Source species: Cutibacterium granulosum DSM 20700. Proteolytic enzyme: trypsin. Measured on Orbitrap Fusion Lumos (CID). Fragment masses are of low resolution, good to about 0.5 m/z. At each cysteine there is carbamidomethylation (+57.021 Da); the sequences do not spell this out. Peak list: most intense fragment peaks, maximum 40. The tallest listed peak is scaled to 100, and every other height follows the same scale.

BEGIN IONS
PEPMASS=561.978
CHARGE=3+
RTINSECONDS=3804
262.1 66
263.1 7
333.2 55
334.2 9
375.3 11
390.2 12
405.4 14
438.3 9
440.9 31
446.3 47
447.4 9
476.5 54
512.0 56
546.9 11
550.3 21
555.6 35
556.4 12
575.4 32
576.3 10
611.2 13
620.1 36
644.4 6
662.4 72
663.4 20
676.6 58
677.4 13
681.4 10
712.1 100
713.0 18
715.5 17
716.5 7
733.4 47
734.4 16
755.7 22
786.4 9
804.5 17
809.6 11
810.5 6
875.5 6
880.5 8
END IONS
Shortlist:
#1 VHFALLQAAASELASR [0.99]
Modified residues: none; Formula: C75H122N22O22; Calculated mass: 1682.9104 Da; Explained intensity: 84%; Protein: ATP synthase gamma chain (atpG, A0A9X5LUV8); Position in protein: 258-273; Species: Cutibacterium granulosum; Stretches of unproven order: V1-L6
Marked peaks: 262.1 (y2 +SR), 333.2 (y3 +A), 446.3 (y4 +L), 575.4 (y5 +E), 662.4 (y6 +S), 733.4 (y7 +A), 804.5 (y8 +A), 875.5 (y9 +A), 438.3 (y9 2+), 681.4 (b6), 809.6 (b7 +Q), 405.4 (b7 2+), 880.5 (b8 +A), 440.9 (b8 2+), 476.5 (b9 2+ +A), 512.0 (b10 2+ +A), 620.1 (b12 2+ +SE), 676.6 (b13 2+ +L), 712.1 (b14 2+ +A), 755.7 (b15 2+ +S), 644.4 (y6-H2O), 786.4 (y8-H2O), 715.5 (y14-H2O 2+ or y7-H2O), 556.4 (precursor-H2O 3+), 447.4 (y4 iso1), 576.3 (y5 iso1), 663.4 (y6 iso1), 734.4 (y7 iso1), 810.5 (b7 iso1)